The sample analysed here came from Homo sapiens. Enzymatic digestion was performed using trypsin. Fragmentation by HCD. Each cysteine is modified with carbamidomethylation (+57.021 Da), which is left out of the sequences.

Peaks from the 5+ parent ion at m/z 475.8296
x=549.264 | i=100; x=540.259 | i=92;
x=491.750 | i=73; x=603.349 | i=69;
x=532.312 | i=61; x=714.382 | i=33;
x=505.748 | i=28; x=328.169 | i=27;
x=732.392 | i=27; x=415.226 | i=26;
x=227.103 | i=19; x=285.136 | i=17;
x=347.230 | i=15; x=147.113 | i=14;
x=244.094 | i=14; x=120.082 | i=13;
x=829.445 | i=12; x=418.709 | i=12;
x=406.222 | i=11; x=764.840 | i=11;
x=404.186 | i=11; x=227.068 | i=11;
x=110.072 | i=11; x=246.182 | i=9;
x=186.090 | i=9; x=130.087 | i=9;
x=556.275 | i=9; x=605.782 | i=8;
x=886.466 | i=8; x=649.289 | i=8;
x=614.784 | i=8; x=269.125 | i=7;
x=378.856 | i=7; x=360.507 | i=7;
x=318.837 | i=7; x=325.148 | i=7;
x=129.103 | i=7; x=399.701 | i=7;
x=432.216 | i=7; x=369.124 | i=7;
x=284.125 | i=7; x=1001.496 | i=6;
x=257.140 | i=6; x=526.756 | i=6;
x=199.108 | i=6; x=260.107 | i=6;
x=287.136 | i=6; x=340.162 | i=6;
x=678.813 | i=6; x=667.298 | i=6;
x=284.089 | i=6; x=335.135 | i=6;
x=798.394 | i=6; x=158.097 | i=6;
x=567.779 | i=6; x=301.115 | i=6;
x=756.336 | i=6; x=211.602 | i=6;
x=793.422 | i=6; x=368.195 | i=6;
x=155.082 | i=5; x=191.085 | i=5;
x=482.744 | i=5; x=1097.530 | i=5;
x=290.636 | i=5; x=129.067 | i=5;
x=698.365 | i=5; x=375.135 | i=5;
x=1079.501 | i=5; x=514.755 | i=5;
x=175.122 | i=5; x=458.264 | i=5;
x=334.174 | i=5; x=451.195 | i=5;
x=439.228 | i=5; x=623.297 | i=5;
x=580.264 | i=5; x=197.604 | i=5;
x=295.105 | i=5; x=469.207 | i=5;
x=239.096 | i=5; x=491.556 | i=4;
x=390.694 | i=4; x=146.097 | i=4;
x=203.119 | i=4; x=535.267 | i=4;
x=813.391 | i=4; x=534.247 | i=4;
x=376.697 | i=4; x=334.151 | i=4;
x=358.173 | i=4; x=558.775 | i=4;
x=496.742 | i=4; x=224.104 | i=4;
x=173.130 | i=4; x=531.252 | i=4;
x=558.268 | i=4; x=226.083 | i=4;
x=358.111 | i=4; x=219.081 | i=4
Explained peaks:
147.113 y1
246.182 y2
347.230 y3
532.312 y5
603.349 y6
732.392 y7
829.445 y8
415.226 y8^2
886.466 y9
1001.496 y10
285.136 b2
211.602 b3^2
580.264 b5
290.636 b5^2
667.298 b6
334.151 b6^2
390.694 b7^2
514.755 b9^2
558.268 b10^2
129.103 y1-18
130.087 y1-17
458.264 y4-17
714.382 y7-18
406.222 y8-18^2
556.275 y11-18^2
404.186 b3-18
649.289 b6-18
325.148 b6-18^2
432.216 b8-18^2
505.748 b9-18^2
1097.530 b10-18
549.264 b10-18^2
614.784 b11-18^2
678.813 b12-18^2
764.840 b14-18^2
257.140 a2
129.067 internal AG
155.082 internal GP
186.090 internal GQ
191.085 internal SM-28
199.108 internal PE-28
219.081 internal SM
227.103 internal PE
244.094 internal QD
260.107 internal MQ
269.125 internal GQT-18
284.125 internal GPE
287.136 internal GQT
301.115 internal QDG
358.173 internal AGQT
375.135 internal MQD
110.072 H immonium
120.082 F immonium
558.775 b10^2 isotope
Suggested sequence: HFHGTSLTFSMQDGPEAGQTVK
Confidence: very strong, 99%
Modifications: none; Monoisotopic mass: 2374.1012 Da; Explained intensity: 63%; Bonds covered: 16 of 21; Source protein: Bis(5'-adenosyl)-triphosphatase (FHIT, P49789); Protein positions: 72-93; Protein's organism: Homo sapiens